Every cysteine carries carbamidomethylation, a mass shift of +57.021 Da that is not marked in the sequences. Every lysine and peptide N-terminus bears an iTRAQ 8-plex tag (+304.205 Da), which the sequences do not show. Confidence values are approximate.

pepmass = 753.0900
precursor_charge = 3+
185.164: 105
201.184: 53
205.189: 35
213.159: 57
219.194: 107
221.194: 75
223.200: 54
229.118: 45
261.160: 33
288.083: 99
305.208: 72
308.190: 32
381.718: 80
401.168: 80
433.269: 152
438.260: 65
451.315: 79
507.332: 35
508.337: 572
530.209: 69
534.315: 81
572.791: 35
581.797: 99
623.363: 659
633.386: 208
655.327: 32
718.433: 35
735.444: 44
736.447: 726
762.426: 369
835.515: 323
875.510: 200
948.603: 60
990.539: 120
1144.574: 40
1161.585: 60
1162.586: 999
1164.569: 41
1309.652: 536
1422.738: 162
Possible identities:
1) QTVEIDGDFLVLDGK	very strong, 99%
Mods: only the fixed ones
Molecular formula: C87[13C]14H165N23[15N]2O32
Monoisotopic mass: 2256.2463 Da
Mass error: +0.8 ppm
Backbone bonds with an ion: 13 of 14
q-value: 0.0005
Protein: Glyceraldehyde-3-phosphate dehydrogenase (GapC1, Q9M7R4)
Residues: 96-110
Organism: Phaeodactylum tricornutum
Order taken from the database: G7-D8
Interpreted peaks:
- 185.164: int LV-CO
- 213.159: int LV
- 229.118: int VE
- 261.160: int FL
- 288.083: int DGD
- 401.168: int IDGD
- 433.269: b1
- 451.315: y1
- 508.337: y2
- 534.315: b2
- 623.363: y3
- 633.386: b3
- 718.433: y4-H2O
- 736.447: y4
- 762.426: b4
- 835.515: y5
- 875.510: b5
- 948.603: y6
- 990.539: b6
- 1144.574: b8-H2O
- 1162.586: b8
- 1309.652: b9
- 1422.738: b10

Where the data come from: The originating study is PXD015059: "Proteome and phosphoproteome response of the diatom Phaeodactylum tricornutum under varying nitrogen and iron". Sampled organism(s): Phaeodactylum tricornutum. enzyme=trypsin. Acquisition was done on LTQ Orbitrap Velos.